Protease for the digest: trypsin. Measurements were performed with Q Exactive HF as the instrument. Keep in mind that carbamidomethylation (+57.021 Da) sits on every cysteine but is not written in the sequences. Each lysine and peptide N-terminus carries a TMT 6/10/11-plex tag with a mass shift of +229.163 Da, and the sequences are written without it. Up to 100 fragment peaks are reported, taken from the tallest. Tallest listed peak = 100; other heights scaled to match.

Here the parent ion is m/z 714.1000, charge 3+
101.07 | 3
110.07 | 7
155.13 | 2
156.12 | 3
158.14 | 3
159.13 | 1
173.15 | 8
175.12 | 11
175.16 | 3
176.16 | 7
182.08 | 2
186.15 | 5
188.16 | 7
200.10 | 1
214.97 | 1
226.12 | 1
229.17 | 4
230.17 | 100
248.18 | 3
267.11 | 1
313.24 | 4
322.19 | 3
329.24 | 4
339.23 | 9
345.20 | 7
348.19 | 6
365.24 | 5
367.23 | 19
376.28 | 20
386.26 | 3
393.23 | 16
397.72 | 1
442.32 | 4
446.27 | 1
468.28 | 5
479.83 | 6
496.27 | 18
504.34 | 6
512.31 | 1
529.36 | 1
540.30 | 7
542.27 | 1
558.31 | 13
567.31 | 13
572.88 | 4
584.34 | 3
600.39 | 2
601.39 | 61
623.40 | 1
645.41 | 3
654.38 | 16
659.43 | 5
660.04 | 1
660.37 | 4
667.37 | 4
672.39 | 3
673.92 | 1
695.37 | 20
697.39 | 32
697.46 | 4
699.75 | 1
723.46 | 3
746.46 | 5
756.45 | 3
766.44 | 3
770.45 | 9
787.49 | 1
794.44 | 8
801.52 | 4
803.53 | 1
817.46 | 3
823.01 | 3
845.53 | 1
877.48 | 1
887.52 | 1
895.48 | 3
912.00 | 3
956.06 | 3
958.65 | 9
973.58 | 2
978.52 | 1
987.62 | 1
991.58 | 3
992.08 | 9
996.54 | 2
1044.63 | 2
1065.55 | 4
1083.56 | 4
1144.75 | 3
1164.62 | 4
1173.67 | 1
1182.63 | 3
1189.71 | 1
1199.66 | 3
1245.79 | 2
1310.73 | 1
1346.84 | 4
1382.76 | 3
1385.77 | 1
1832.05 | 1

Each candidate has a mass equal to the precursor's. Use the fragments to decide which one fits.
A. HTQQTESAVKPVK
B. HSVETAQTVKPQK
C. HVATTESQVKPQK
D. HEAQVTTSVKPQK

HEAQVTTSVKPQK, labeled D.

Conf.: 99%
Labelled peaks: Q immonium = 101.07, H immonium = 110.07, internal-AQ = 200.10, internal-PQ = 226.12, whole tag = 230.17, a1 = 339.23, b4^2+ = 348.19, b1 = 367.23, y1 = 376.28, b5^2+ = 397.72, a2 = 468.28, y4^2+ = 479.83, b2 = 496.27, y2 = 504.34, y5^2+ = 529.36, b3 = 567.31, y6^2+ = 572.88, y3 = 601.39, y7^2+ = 623.40, internal-TSVK = 645.41, a4 = 667.37, y8^2+ = 673.92, b4 = 695.37, y9^2+ = 723.46, a5 = 766.44, b10^2+ = 770.45, y10^2+ = 787.49, b5 = 794.44, y11^2+ = 823.01, b6-18 = 877.48, y12^2+ = 887.52, b6 = 895.48, y4 = 958.65, b7-18 = 978.52, b7 = 996.54, b8-18 = 1065.55, b8 = 1083.56, y6 = 1144.75, b9-18 = 1164.62, b9 = 1182.63, y7 = 1245.79, y8 = 1346.84